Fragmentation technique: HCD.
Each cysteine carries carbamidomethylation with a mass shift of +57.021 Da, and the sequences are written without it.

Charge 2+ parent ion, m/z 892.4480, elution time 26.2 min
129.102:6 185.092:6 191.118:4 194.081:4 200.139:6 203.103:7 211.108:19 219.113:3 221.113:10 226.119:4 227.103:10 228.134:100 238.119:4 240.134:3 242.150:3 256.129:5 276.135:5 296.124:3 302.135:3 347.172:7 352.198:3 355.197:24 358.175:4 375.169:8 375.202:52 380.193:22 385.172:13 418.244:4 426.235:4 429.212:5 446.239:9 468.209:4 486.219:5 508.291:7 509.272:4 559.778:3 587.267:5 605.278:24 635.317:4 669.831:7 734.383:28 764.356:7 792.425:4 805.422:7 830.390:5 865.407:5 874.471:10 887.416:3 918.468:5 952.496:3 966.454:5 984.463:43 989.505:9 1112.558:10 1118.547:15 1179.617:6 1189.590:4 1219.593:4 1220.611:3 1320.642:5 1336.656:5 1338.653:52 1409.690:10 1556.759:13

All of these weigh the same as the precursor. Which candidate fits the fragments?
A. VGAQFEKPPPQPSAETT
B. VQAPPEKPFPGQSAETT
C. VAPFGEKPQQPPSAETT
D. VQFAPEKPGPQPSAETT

D
Per candidate, the matched b and y ions number 6 for A, 3 for B, 4 for C and 14 for D.

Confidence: 99%
Ions assigned: 221.113 y2 +TT, 605.278 y6, 830.390 y8 +PQ, 887.416 y9 +G, 984.463 y10 +P, 1112.558 y11 +K, 1338.653 y13 +PE, 669.831 y13++, 1409.690 y14 +A, 1556.759 y15 +F, 228.134 b2 +VQ, 375.202 b3 +F, 446.239 b4 +A, 1179.617 b11, 203.103 y2-H2O, 587.267 y6-H2O, 966.454 y10-H2O, 1320.642 y13-H2O, 211.108 b2-NH3, 358.175 b3-NH3, 429.212 b4-NH3, 200.139 a2, 418.244 a4, 185.092 internal PS, 191.118 internal FA-CO, 219.113 internal FA, 226.119 internal PQ, 227.103 internal PE, 238.119 internal PSA-H2O, 256.129 internal PSA, 276.135 internal QF, 302.135 internal AET, 347.172 internal QFA, 355.197 internal PEK, 380.193 internal PGPQ, 385.172 internal PSAE, 426.235 internal APEK, 486.219 internal PSAET, 509.272 internal PEKPG